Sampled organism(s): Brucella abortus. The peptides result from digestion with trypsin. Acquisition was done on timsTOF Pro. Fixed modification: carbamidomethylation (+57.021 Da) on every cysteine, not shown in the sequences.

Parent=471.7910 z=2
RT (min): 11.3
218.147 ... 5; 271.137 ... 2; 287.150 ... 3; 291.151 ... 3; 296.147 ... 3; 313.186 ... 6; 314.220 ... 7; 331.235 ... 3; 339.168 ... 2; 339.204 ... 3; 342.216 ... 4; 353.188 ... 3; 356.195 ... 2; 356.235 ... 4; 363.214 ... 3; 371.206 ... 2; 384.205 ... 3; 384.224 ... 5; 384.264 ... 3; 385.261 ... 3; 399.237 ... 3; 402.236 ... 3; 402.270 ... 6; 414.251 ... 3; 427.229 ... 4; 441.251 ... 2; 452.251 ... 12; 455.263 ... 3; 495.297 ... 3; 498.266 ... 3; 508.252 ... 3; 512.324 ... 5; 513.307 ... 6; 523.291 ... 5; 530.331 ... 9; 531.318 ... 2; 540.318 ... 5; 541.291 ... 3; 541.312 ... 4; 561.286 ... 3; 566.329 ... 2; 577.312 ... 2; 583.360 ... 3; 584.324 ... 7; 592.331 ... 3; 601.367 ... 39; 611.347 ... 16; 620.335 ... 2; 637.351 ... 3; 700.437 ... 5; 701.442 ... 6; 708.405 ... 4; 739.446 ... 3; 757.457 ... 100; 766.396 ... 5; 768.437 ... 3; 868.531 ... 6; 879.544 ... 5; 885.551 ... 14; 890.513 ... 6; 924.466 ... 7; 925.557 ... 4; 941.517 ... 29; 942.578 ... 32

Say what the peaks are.
218.147 y2 +AK | 331.235 y3 +L | 402.270 y4 +A | 530.331 y5 +Q | 601.367 y6 +A | 700.437 y7 +V | 757.457 y8 +G | 885.551 y9 +K | 342.216 b4 | 541.312 b6 +AQ | 363.214 b8^2+ +AL | 513.307 y5-NH3 | 868.531 y9-NH3 | 523.291 b6-H2O | 708.405 b8-NH3 | 314.220 a4 | 942.578 prec | 313.186 int(QAL) | 356.195 int(GVAQ) | 384.224 int(AQAL)

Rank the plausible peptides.
  GKGVAQALAK 99%